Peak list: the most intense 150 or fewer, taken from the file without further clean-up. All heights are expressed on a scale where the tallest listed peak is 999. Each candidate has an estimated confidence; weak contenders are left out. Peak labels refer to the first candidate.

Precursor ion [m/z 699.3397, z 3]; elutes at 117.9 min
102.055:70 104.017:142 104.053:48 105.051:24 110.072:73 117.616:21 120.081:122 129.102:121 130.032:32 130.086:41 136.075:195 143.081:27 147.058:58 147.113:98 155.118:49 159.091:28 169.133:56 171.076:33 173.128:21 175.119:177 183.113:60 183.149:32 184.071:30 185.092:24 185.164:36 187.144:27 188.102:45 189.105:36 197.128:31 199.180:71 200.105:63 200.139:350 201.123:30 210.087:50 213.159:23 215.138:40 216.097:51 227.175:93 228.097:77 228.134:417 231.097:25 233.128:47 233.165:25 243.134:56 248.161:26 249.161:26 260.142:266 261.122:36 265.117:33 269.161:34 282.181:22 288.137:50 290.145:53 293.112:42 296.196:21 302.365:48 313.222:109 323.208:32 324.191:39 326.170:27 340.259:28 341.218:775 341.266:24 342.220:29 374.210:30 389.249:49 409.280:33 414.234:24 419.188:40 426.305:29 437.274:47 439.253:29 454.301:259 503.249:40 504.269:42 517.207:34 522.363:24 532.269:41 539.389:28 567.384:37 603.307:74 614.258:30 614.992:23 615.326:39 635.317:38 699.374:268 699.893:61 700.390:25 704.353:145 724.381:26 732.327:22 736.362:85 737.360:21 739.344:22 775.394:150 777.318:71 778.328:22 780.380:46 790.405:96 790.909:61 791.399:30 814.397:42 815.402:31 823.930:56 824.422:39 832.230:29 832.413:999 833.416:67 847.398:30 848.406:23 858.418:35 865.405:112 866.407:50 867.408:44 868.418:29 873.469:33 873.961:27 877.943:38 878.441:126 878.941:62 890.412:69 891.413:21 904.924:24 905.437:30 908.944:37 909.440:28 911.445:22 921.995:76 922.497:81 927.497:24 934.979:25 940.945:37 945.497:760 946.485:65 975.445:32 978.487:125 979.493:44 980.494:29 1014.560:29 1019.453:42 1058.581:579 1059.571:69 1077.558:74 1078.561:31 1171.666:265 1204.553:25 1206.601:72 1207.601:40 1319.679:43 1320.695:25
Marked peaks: y1 = 147.11 | y3 = 389.25 | y4 = 504.27 | y5 = 635.32 | y6 = 736.36 | y7 = 865.41 | y8 = 978.49 | y9 = 1077.56 | y10 = 1206.60 | y11 = 1319.68 | y13²⁺ = 790.41 | y15²⁺ = 904.92 | b2 = 288.14 | b4 = 517.21 | b5 = 614.26 | b6 = 777.32 | b7 = 890.41 | b8 = 1019.45 | b16²⁺ = 975.45 | y1-H2O = 129.10 | y1-NH3 = 130.09 | y7-H2O = 847.40 | a1 = 147.06 | a2 = 260.14 | immonium E = 102.06 | immonium M = 104.05 | immonium Y = 136.08 | y6 isotope = 737.36 | b6 isotope = 778.33 | y13²⁺ isotope = 790.91 | y13²⁺ 2nd isotope = 791.40 | y7-H2O isotope = 848.41 | y7 isotope = 866.41 | y7 2nd isotope = 867.41 | y7 3rd isotope = 868.42 | b7 isotope = 891.41 | y15²⁺ isotope = 905.44 | y8 isotope = 979.49 | y8 2nd isotope = 980.49 | y9 isotope = 1078.56 | y10 isotope = 1207.60 | y11 isotope = 1320.70
Leading candidate: C(+71.04)INDPYLEVLETMDNKK
Match probability: 0.70
Next best: n/a
Neutral mass: 2094.997 Da

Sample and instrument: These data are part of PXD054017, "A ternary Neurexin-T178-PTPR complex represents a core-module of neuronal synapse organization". Species in the dataset: Mus musculus and Rattus norvegicus. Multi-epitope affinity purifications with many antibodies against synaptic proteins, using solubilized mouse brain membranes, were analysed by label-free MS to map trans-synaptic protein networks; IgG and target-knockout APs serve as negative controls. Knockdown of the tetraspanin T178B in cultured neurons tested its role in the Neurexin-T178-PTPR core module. Conditions of this sample: material: brain membrane fraction; treatment: none (input membranes); method: Q Exactive HF-X, HCD top25. The proteins underwent trypsin digestion. Fragmentation used: HCD.